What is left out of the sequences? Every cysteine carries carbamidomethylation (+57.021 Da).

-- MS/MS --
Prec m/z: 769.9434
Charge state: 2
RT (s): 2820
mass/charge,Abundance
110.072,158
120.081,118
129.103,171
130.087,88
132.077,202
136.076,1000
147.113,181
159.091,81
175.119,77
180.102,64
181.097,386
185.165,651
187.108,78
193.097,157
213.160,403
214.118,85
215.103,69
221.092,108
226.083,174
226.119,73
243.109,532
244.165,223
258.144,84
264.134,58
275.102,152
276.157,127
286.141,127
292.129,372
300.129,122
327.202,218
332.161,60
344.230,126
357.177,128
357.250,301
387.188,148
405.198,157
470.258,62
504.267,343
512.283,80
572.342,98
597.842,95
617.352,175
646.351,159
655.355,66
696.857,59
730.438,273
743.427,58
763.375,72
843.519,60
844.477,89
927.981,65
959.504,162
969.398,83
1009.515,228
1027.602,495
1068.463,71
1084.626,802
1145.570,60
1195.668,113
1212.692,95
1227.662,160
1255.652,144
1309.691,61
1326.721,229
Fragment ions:
129.103  y1-H2O
130.087  y1-NH3
147.113  y1
185.165  a2
213.160  b2
214.118  internal VN
243.109  internal NQ
258.144  y2-H2O
276.157  y2
300.129  internal NQG
327.202  b3
387.188  y3-H2O
405.198  y3
504.267  y4
512.283  b5
597.842  y11-H2O²⁺
617.352  y5
655.355  y12-NH3²⁺
730.438  y6
843.519  y7
1027.602  y9
1084.626  y10
1195.668  y11-NH3
1212.692  y11
1309.691  y12-NH3
1326.721  y12
Putative peptide: IVNQGPSILIVEEK
Match confidence: confident, 99%
PTMs: none | Chemical formula: C69H119N17O22 | Bonds covered: 11 of 13 | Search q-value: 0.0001 | Protein match: MTOR-associated protein MEAK7 (PSYICH_LOCUS11550, A0A9P0D2E5) | Protein positions: 290-303 | Taxon: Psylliodes chrysocephalus | Residues the ladder does not order: I1-V2, P6-S7

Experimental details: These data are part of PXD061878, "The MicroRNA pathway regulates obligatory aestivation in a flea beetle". In terms of species, the sample is from Psylliodes chrysocephalus. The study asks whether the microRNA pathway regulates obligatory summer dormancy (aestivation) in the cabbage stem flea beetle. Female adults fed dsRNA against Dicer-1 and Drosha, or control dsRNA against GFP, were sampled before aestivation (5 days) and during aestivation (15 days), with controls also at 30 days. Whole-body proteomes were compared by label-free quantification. Experimental condition: material: whole body, adult females (pool of 4). Protease used: trypsin. Acquired on Q Exactive with HCD.